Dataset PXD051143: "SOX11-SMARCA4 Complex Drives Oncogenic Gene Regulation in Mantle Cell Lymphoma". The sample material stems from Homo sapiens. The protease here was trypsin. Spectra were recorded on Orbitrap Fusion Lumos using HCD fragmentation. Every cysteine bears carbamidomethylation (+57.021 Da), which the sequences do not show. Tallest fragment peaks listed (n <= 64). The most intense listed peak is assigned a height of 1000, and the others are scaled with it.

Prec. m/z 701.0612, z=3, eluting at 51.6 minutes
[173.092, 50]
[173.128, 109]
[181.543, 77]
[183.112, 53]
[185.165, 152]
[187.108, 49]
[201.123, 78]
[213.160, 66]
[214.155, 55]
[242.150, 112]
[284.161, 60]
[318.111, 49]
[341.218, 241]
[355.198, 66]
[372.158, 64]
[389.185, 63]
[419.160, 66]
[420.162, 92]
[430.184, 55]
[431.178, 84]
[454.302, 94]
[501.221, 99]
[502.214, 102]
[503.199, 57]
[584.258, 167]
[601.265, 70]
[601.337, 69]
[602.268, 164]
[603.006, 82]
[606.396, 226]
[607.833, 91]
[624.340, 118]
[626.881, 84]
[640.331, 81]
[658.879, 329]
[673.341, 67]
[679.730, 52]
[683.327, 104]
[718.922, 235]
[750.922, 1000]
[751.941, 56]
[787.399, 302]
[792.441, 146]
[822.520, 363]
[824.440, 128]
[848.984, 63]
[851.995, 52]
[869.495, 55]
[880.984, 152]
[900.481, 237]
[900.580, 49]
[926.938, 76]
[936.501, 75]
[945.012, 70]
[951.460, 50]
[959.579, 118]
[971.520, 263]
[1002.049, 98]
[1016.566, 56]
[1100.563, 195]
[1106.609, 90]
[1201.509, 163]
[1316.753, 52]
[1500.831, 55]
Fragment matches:
| m/z | ion |
|---|---|
| 185.165 | a2+ |
| 213.160 | b2+ |
| 341.218 | b3+ |
| 389.185 | internal-QLM(+15.99) |
| 454.302 | b4+ |
| 601.337 | b5+ |
| 626.881 | y11-CH4SO++ |
| 640.331 | b11++ |
| 658.879 | y11++ |
| 679.730 | parent-CH4SO+++ |
| 718.922 | y13-CH4SO++ |
| 750.922 | y13++ |
| 792.441 | y14-CH4SO++ |
| 822.520 | y7+ |
| 824.440 | y14++ |
| 848.984 | y15-CH4SO++ |
| 880.984 | y15++ |
| 936.501 | y16-NH3++ |
| 945.012 | y16++ |
| 959.579 | y8+ |
| 1106.609 | y9+ |
| 1316.753 | y11+ |
| 1500.831 | y13+ |
Leading candidate: VIQLM(+15.99)PSPIM(+15.99)HPLILNPR
Conf.: strong
Formula: C95H161N25O24S2 | Calculated monoisotopic mass: 2100.1588 Da | Bonds covered: 8 of 17 | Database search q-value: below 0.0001 | Protein: Transcription factor ETV6 (ETV6, P41212) | Species: Homo sapiens | Precursor neutral mass: 2100.162 Da | Residues the ladder does not order: V1-I2, P6-S7, P8-I9, P12-R18